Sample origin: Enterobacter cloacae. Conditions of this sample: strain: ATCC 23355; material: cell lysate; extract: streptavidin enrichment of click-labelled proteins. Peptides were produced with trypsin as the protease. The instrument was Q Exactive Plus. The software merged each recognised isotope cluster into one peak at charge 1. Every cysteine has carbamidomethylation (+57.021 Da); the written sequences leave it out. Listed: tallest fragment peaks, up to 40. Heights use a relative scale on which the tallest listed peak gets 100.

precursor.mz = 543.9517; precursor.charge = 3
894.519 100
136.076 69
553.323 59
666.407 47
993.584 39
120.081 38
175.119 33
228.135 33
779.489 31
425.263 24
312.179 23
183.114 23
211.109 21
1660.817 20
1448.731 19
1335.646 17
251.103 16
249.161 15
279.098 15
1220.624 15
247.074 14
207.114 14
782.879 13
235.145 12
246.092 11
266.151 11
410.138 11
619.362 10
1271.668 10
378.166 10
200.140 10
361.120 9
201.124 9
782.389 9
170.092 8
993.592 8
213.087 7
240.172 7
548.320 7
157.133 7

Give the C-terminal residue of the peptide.
Arginine (R).

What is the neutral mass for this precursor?
Take the m/z, subtract 1.00728, multiply what remains by 3, and you get 1628.833 Da.

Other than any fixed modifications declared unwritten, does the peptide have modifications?
Negative.

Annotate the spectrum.
136.076: Y immonium; 175.119: y1+; 200.140: a2+; 211.109: b2-NH3+; 228.135: b2+; 246.092: int. NM; 247.074: int. MD; 251.103: int. DY-CO; 279.098: int. DY; 312.179: y2+; 361.120: int. NMD; 378.166: int. DYV; 410.138: int. MDY; 425.263: y3+; 553.323: y4+; 666.407: y5+; 779.489: y6+; 894.519: y7+; 993.584: y8+; 1271.668: y10+

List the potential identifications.
LNMDYVDLLQIHR
P(correct): 99%
Runners-up: none in contention

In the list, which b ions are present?
b2.

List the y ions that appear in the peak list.
y1, y2, y3, y4, y5, y6, y7, y8 and y10.

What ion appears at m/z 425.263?
For m/z 425.263, the assignment is y3+: the last 3 residues (IHR), charge 1+.

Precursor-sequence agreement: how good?
With a calculated m/z of 543.9521, the error comes to -0.7 ppm.